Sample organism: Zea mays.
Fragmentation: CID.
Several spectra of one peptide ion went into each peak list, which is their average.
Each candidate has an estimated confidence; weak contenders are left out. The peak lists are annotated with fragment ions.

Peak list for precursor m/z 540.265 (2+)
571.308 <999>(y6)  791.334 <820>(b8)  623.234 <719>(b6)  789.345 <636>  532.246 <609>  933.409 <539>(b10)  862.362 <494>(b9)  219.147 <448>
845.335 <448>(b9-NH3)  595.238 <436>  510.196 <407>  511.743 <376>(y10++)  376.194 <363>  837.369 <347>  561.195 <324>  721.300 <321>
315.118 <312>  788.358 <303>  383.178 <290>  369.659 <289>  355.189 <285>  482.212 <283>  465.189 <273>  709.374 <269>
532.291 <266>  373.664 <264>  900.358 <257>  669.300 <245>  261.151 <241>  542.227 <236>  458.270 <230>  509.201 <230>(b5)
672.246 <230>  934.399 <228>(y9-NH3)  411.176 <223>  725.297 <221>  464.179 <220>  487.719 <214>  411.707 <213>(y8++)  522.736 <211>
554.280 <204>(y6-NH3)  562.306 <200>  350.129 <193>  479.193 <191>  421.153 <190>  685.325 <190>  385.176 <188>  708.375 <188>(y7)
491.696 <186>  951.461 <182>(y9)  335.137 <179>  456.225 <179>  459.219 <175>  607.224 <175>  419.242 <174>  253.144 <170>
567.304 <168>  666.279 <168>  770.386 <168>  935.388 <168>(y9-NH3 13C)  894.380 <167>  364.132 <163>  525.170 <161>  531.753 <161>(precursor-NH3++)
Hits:
#1 GAENHNPAAAK [99%]
Chemical formula: C44H70N16O16
Matched intensity: 32%
Order taken from the database: P7-A8